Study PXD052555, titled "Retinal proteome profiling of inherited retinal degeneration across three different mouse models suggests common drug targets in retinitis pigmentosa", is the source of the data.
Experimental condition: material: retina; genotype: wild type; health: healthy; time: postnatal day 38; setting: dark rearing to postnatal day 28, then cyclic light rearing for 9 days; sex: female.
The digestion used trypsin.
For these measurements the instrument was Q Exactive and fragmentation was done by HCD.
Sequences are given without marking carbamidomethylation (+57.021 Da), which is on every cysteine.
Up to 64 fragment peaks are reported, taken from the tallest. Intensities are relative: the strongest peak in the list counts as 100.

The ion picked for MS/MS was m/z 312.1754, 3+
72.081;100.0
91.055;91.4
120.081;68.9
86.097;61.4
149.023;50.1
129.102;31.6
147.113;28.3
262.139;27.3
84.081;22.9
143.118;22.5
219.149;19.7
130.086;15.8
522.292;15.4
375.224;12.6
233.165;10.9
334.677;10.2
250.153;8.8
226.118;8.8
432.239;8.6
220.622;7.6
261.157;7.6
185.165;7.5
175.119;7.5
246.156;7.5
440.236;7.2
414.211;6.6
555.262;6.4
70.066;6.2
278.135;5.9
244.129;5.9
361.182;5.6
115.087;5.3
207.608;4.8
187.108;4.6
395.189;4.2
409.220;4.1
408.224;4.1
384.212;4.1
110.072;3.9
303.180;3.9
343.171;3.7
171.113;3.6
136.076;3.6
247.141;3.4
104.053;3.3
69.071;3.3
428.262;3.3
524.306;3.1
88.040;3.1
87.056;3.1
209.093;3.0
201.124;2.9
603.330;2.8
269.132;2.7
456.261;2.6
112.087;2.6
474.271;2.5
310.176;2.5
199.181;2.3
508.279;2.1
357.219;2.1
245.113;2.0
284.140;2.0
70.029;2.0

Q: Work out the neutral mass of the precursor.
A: The expression (m/z − 1.00728) × 3 evaluates to 933.504 Da.

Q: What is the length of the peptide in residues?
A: The peptide has 8 residues.

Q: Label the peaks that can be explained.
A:
147.11  y1 +K
261.16  y2 +N
408.22  y3 +F
432.24  y7²⁺
414.21  b4
207.61  b4²⁺
129.10  y1-H2O
130.09  y1-NH3
244.13  y2-NH3
115.09  a2
343.17  internal ARD
84.08  imm K-NH3
86.10  imm L/I
87.06  imm N
88.04  imm D
112.09  imm R-NH3
120.08  imm F

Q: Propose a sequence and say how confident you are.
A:
1. AARDIFNK, probability 99%

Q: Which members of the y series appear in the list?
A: y1, y2, y3 and y7.

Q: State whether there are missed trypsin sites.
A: 1 left uncut: after R3.

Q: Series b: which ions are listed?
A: b4.

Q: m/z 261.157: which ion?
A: Identity of m/z 261.157: y2 - the last 2 residues (NK), charge 1+.